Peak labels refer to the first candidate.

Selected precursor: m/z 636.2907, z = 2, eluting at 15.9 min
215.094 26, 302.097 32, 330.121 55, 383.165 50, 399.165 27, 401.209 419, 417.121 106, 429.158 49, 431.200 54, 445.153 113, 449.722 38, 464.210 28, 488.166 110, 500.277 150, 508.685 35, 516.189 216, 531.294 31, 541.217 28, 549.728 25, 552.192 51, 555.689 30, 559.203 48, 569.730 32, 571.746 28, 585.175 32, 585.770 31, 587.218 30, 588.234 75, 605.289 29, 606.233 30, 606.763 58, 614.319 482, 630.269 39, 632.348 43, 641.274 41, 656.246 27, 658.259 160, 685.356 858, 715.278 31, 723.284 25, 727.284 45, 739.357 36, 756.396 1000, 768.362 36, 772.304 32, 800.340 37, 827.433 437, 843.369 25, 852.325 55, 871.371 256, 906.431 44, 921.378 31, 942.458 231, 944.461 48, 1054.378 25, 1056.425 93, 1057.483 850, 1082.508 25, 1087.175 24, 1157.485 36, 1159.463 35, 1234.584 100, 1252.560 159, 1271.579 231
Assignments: 756.396 is y7 | 685.356 is y6 | 1057.483 is y10 | 614.319 is y5 | 827.433 is y8 | 401.209 is y3 | 871.371 is b9 | 1271.579 is precursor | 942.458 is y9 | 516.189 is b5 | 658.259 is b7 | 500.277 is y4 | 445.153 is b4 | 630.269 is a7 | 739.357 is y7-17 | 772.304 is b8 | 302.097 is int DDA | 587.218 is b6
Possible sequences:
#1 DVDDAAANVPER (high, 99%)
Modified residues: none | Calculated monoisotopic mass: 1270.5790 Da | Precursor mass error: -9.5 ppm | Share of listed intensity explained: 73% | Bonds covered: 8 of 11 | Protein: Uncharacterized protein (PDIGIT_LOCUS951, A0A9W4XDK4) | Location: 160-171 | Taxon: Periconia digitata | Measured neutral mass: 1270.567 Da

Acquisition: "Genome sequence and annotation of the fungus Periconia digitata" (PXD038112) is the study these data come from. Source species: Periconia digitata. The sample: strain: Y3 (CNCM I-4278); material: mycelium. Digestion was done with trypsin. Mass spectrometer: timsTOF Pro.